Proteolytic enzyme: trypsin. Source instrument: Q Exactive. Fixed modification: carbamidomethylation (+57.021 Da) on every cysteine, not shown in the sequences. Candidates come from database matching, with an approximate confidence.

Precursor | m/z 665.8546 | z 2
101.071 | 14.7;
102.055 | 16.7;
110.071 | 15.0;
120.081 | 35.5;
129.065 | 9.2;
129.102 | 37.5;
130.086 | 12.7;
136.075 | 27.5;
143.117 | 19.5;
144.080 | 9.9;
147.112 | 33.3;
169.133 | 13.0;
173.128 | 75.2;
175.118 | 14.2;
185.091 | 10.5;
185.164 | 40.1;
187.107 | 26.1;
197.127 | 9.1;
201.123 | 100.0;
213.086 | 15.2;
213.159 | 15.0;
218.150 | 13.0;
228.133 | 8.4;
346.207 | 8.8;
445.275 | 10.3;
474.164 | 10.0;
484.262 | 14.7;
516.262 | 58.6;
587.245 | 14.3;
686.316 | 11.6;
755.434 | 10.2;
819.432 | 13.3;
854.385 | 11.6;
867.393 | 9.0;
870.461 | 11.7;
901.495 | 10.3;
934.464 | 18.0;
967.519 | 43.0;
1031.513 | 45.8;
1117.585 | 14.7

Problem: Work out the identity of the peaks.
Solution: 147.112: y1+, 218.150: y2+, 346.207: y3+, 445.275: y4+, 819.432: y7+, 934.464: y8+, 1031.513: y9+, 516.262: y9++, 201.123: b2+, 129.102: y1-H2O+, 130.086: y1-NH3+, 755.434: y7-CH4SO+, 870.461: y8-CH4SO+, 967.519: y9-CH4SO+, 484.262: y9-CH4SO++, 173.128: a2+, 169.133: int VP-CO, 185.091: int PD-CO, 185.164: int LV-CO, 197.127: int VP, 213.086: int PD, 213.159: int LV, 228.133: int NL, 474.164: int PDM[Oxidation]N, 587.245: int PDM[Oxidation]NL, 686.316: int PDM[Oxidation]NLV, 101.071: imm. Q

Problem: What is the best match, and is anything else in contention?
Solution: SLVPDM[Oxidation]NLVQAK, probability 0.99

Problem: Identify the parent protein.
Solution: Large ribosomal subunit protein bL12m (MEDL_32114, A0A8S3SKF7), residues 138 to 149; number of other genes with the same peptide: 1.